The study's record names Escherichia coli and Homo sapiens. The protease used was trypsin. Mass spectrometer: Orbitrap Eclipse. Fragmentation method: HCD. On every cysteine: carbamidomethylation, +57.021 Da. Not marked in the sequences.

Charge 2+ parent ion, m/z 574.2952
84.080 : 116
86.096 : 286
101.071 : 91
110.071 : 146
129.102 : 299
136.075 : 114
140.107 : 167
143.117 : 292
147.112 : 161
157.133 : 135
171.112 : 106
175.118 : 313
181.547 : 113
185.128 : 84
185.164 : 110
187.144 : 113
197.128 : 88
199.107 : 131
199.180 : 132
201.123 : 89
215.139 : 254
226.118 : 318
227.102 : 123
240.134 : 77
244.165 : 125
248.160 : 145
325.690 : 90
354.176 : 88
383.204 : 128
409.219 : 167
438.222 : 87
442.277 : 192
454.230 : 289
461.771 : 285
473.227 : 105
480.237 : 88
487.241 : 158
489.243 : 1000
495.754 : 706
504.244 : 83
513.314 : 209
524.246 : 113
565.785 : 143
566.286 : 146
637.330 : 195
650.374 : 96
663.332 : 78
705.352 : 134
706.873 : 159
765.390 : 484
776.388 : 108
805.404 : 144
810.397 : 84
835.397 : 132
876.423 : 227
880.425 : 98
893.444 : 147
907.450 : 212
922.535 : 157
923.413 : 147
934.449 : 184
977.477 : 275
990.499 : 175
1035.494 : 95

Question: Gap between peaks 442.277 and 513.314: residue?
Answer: Delta = 71.037; match: alanine (A) (residue mass 71.037).

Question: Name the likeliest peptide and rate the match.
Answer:
#1 GLPDDHAGPIR, very high

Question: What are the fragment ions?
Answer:
L/I immonium: 86.10
H immonium: 110.07
a2: 143.12
b2: 171.11
y1: 175.12
int AGP: 226.12
y6(2+): 325.69
y7(2+): 383.20
y4: 442.28
y9-H2O(2+): 480.24
b10(2+): 487.24
y9(2+): 489.24
y5: 513.31
prec-NH3(2+): 565.79
prec-NH3(2+)+i: 566.29
y6: 650.37
y8: 880.43
y9: 977.48

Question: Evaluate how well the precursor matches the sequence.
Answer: Computed m/z 574.2964, giving -2.0 ppm error.